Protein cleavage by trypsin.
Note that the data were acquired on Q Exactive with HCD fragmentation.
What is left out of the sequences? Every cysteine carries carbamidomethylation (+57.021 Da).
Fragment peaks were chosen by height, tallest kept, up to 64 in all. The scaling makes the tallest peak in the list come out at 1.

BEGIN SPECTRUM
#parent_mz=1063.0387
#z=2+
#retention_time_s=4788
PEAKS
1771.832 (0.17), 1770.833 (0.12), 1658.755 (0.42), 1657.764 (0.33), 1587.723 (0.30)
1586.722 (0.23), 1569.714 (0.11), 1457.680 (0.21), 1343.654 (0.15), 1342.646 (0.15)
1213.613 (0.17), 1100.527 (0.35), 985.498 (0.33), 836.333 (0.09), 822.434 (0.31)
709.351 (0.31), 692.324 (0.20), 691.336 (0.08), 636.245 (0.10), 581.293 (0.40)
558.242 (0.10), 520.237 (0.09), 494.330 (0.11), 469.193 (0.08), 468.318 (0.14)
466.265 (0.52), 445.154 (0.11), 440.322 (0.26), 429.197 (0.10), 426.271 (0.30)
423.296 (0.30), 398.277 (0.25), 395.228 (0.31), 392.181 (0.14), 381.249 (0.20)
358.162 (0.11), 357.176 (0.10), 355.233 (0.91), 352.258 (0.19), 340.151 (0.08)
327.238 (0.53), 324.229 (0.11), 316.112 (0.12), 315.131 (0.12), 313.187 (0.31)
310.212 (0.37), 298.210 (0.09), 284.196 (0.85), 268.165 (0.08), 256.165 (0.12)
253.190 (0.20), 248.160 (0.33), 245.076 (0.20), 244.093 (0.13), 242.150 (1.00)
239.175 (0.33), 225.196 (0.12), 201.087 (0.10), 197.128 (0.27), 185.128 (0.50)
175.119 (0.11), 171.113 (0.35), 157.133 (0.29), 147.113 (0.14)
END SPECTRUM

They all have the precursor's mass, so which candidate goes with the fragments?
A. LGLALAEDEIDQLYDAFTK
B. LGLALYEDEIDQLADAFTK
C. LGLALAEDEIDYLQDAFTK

Candidate C.

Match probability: 99%
Peak assignments: int(LQ) (242.150), b4 (355.233), b3 (284.196), a4 (327.238), y4 (466.265), int(LA) (185.128), y14 iso1 (1658.755), y5 (581.293), b2 (171.113), y9 (1100.527), y2 (248.160), y8 (985.498), y14 (1657.764), y6 (709.351), y3 (395.228), y7 (822.434), y13 iso1 (1587.723), int(LA-28) (157.133), a5 (440.322), y13 (1586.722), y12 (1457.680), y6-17 (692.324), int(ED) (245.076), y10 (1213.613), y15 iso1 (1771.832), y11 iso1 (1343.654), y11 (1342.646), y1 (147.113), b5 (468.318), int(IDY) (392.181), int(QD) (244.093), int(QDA) (315.131), int(ALA) (256.165), int(AED) (316.112), y15 (1770.833), int(AEDE) (445.154), int(DEI) (358.162), int(LQD) (357.176), int(AE) (201.087), int(LAED) (429.197), int(LAL) (298.210), int(DYLQ) (520.237), y6-18 (691.336), int(DEI-18) (340.151)